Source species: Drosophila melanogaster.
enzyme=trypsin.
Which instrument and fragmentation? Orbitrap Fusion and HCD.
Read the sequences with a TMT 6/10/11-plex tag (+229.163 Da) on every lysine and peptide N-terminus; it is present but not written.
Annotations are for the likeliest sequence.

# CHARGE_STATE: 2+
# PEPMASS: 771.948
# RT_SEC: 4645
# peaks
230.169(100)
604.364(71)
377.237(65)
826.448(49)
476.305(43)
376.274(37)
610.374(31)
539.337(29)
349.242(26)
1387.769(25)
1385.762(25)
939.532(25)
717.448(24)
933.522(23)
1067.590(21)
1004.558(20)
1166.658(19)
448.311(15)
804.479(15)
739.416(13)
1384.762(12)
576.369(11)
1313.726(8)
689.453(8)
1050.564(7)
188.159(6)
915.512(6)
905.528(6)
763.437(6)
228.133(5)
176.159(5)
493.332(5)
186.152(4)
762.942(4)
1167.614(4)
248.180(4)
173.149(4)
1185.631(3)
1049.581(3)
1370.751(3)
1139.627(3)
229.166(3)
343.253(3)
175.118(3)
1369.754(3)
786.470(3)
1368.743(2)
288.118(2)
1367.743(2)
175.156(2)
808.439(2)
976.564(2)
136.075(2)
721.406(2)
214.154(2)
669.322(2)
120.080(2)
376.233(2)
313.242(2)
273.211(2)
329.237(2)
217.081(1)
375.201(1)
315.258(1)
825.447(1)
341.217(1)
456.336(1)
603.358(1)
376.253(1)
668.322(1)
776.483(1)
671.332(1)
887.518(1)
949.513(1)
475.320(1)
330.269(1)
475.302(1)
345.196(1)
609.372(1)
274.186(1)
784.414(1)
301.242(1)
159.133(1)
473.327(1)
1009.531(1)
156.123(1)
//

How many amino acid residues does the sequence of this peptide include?
Peptide length = 9 residues.

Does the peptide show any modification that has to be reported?
No modifications to list.

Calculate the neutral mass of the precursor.
1541.881 Da = 2 × (m/z − 1.00728).

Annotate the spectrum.
376.274 = y1 +K, 539.337 = y2 +Y, 610.374 = y3 +A, 739.416 = y4 +E, 826.448 = y5 +S, 939.532 = y6 +I, 1067.590 = y7 +Q, 1166.658 = y8 +V, 377.237 = b1 +F, 476.305 = b2 +V, 604.364 = b3 +Q, 717.448 = b4 +I, 804.479 = b5 +S, 933.522 = b6 +E, 1004.558 = b7 +A, 1167.614 = b8 +Y, 721.406 = y4-H2O, 808.439 = y5-H2O, 1049.581 = y7-H2O, 1050.564 = y7-NH3, 786.470 = b5-H2O, 915.512 = b6-H2O, 349.242 = a1, 448.311 = a2, 576.369 = a3, 689.453 = a4, 776.483 = a5, 905.528 = a6, 976.564 = a7, 1139.627 = a8, 762.942 = prec-H2O++, 763.437 = prec-NH3++, 217.081 = int(SE), 228.133 = int(VQ), 288.118 = int(SEA), 341.217 = int(VQI), 120.080 = imm. F, 136.075 = imm. Y, 230.169 = cleaved tag

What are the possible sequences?
#1 FVQISEAYK (almost certain, 99%)

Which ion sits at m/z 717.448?
The ion observed at m/z 717.448 is b4. It represents the first 4 residues (FVQI), charge 1+.

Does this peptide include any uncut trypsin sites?
Zero.

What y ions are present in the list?
y1, y2, y3, y4, y5, y6, y7 and y8.